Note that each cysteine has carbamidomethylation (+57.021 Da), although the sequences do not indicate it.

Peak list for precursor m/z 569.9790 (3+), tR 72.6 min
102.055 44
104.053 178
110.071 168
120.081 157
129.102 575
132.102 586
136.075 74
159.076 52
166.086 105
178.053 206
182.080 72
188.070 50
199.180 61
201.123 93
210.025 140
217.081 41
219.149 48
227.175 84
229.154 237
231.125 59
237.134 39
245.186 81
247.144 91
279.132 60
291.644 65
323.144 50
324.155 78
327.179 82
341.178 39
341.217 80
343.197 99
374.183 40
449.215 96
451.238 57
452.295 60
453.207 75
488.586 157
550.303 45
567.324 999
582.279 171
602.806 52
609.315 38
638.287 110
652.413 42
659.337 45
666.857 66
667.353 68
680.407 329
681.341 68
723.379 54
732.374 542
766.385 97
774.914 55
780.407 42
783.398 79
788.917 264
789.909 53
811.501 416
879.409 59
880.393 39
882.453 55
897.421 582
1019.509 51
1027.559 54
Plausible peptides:
1) MKNAHVTDPRVVDLL, strong
Modified residues: none
Matched intensity: 60%
Backbone bonds with an ion: 6 of 14
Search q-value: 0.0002
Protein: NADH dehydrogenase [ubiquinone] 1 alpha subcomplex subunit 6 (NDUFA6, P56556)
Organism: Homo sapiens
Peak labels: 104.053 [imm(M)]; 110.071 [imm(H)]; 132.102 [y1]; 201.123 [internal VT]; 217.081 [internal TD]; 227.175 [y2-H2O]; 237.134 [internal HV]; 245.186 [y2]; 291.644 [b5 2+]; 323.144 [internal NAH]; 341.178 [b6 2+]; 374.183 [b3]; 449.215 [b8 2+]; 451.238 [internal KNAH]; 452.295 [internal PRVV]; 453.207 [internal HVTD]; 567.324 [internal PRVVD]; 582.279 [b5]; 680.407 [internal PRVVDL]; 681.341 [b6]; 732.374 [b13 2+]; 780.407 [b14-NH3 2+]; 788.917 [b14 2+]; 811.501 [y7]; 879.409 [b8-H2O]; 880.393 [b8-NH3]; 897.421 [b8]

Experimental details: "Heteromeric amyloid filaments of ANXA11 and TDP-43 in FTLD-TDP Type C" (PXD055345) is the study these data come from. Sample from Homo sapiens. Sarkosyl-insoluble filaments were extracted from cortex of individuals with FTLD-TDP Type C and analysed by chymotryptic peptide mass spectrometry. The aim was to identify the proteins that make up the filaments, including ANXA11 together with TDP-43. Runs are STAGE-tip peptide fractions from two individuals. The sample: material: prefrontal cortex, sarkosyl-insoluble filament extract; clinical group: FTLD-TDP type C; extract: sarkosyl-insoluble, chymotrypsin digest; fraction: 4. Peptides were generated by digestion with chymotrypsin. Tandem mass spectra were obtained on Q Exactive Plus by means of HCD fragmentation.